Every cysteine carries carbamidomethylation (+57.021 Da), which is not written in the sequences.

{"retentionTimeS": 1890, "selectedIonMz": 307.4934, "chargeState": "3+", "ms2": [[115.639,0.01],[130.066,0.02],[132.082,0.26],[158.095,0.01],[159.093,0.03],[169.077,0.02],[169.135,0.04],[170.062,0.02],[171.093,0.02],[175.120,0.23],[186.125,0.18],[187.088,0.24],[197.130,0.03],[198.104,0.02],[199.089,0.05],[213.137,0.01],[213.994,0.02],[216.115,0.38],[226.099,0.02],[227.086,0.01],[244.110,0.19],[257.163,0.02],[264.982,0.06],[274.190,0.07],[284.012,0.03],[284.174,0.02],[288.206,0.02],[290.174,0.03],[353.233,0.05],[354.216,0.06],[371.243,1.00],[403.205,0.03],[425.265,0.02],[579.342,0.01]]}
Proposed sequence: PEDGPHLR
Probability: 90%
Modified residues: none; Precursor error: +7.8 ppm; Intensity explained: 11%; From protein: TBC1 domain family member 25 (TBC1D25, Q3MII6); Protein's organism: Homo sapiens; Order taken from the database: P1-D3, G4-P5
Peak labels: {"y1": 175.120, "y2": 288.206, "y3": 425.265, "y3++": 213.137, "y5": 579.342, "y5++": 290.174, "y1-NH3": 158.095, "y7-H2O++": 403.205}

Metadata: The sample is from Homo sapiens. The fragmentation method was HCD.